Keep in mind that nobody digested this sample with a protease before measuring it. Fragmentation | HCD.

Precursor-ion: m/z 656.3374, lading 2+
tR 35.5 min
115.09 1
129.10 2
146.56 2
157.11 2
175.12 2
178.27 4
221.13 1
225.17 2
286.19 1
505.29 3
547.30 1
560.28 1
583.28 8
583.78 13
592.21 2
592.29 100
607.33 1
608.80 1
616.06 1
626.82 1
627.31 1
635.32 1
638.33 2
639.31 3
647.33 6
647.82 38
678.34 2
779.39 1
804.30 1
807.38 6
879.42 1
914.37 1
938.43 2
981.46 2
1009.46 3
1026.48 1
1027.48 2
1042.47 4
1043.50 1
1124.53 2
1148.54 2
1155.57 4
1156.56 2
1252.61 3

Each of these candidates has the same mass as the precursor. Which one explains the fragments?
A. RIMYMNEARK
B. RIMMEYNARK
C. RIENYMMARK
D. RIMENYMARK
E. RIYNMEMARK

Candidate E: RIYNMEMARK.

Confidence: secure
Matched peaks:
- 505.29: y4
- 879.42: y7
- 1042.47: y8
- 1155.57: y9
- 547.30: b4
- 678.34: b5
- 807.38: b6
- 938.43: b7
- 1009.46: b8
- 583.28: b9^2
- 129.10: y1-H2O
- 286.19: y2-NH3
- 1148.54: b9-NH3
- 779.39: a6
- 981.46: a8
- 647.33: precursor-H2O^2
- 647.82: precursor-NH3^2